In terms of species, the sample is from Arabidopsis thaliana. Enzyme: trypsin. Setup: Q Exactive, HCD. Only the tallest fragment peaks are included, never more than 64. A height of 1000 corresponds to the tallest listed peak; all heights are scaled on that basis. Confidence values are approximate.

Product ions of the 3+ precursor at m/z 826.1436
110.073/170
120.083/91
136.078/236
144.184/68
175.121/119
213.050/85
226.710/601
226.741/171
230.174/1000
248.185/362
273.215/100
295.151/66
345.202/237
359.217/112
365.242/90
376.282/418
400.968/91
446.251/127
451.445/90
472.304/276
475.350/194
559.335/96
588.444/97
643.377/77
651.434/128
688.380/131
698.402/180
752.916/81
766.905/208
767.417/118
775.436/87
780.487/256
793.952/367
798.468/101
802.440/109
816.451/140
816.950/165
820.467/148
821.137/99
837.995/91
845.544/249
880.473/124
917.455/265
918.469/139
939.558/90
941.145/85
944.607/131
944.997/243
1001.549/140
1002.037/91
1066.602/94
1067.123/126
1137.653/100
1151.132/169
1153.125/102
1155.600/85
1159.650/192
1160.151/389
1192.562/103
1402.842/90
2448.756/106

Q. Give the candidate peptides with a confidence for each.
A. (tmt)-DTLENDEEK(tmt)VGAEIVK(tmt) (prob. 99%)

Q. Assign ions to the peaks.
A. [(230.174, "tag ion"), (345.202, "b1"), (376.282, "y1"), (446.251, "b2"), (475.350, "y2"), (559.335, "b3"), (588.444, "y3"), (651.434, "y8++"), (688.380, "b4"), (766.905, "b9++"), (767.417, "b9++ iso1"), (780.487, "y10++"), (802.440, "b5"), (816.451, "b10++"), (816.950, "b10++ iso1"), (820.467, "precursor-NH3+++"), (837.995, "y11++"), (845.544, "y6"), (880.473, "b12++"), (917.455, "b6"), (918.469, "b6 iso1"), (944.607, "y7"), (944.997, "b13++"), (1001.549, "b14++"), (1002.037, "b14++ iso1"), (1066.602, "y15++")]

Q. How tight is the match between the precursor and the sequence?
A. Theory gives m/z 826.1298; the error is then +16.7 ppm.

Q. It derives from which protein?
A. Chaperonin 60 subunit beta 2, chloroplastic (CPN60B2, Q9LJE4), residues 481 to 496; it is shared, with other genes numbering 2.